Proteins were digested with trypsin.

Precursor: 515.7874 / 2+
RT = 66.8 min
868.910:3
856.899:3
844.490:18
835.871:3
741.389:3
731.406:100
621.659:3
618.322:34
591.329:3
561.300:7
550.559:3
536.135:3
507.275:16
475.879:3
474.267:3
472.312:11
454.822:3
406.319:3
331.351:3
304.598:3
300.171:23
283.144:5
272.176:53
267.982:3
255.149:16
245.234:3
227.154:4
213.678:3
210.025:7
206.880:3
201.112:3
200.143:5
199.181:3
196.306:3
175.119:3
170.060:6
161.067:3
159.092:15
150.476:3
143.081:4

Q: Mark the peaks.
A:
imm(W) 159.092
y1 175.119
a2 272.176
b2 300.171
y4 474.267
precursor-NH3++ 507.275
y5 561.300
y6 618.322
y7 731.406
y8 844.490

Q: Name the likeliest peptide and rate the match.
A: WLLGSVAER
Match probability: 0.99

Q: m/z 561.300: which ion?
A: m/z 561.300 corresponds to y5, i.e. the last 5 residues (SVAER), charge 1+.

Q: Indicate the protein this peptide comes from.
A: Universal stress protein family (cbdbA1239, A0A916NVN0), residues 84 to 92.